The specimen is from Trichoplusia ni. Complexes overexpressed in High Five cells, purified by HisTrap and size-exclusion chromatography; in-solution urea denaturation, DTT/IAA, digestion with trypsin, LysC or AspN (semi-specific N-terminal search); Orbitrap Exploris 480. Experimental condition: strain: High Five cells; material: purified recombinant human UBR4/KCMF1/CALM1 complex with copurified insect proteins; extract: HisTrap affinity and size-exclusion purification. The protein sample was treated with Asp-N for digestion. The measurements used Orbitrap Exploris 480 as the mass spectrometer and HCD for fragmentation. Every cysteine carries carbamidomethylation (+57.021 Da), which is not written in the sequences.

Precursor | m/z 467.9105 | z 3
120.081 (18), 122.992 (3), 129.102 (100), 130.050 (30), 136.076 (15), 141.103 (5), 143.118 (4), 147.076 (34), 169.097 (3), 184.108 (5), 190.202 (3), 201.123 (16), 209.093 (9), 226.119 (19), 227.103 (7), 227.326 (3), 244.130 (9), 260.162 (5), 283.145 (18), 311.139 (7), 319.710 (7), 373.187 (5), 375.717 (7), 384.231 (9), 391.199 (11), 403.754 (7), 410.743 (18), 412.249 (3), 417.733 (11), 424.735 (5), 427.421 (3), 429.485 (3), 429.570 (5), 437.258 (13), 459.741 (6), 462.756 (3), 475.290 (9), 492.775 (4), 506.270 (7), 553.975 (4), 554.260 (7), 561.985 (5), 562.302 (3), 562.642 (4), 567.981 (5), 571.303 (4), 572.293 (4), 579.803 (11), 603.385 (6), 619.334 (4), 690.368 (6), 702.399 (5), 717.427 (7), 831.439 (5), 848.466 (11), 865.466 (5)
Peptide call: DKFYMNKKSLQ, probability 0.99
Modified residues: none | Formula: C63H100N16O18S | Calculated mass: 1400.7122 Da | Mass error: -1.8 ppm | Explained intensity: 49% | Bond coverage: 9 of 10 | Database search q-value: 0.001 | From protein: Zinc finger protein Xfin-like (LOC113504581, A0A7E5WRG6) | Protein positions: 1577-1587 | Organism: Trichoplusia ni | Measured neutral mass: 1400.710 Da | Peptide ends: one end was not made by the enzyme
Marked peaks: y1 147.076 | y1-NH3 130.050 | b2-H2O 226.119 | F immonium 120.081 | FY-CO internal 283.145 | SL internal 201.123 | Y immonium 136.076 | y9(2+) 579.803 | b3 391.199 | y7 848.466 | b2 244.130 | y4 475.290 | b4 554.260 | y8(2+) 506.270 | b2-NH3 227.103 | FY internal 311.139 | y6 717.427 | y5 603.385 | y7(2+) 424.735 | b3-H2O 373.187 | y2 260.162 | y10(3+) 429.570 | y7-NH3 831.439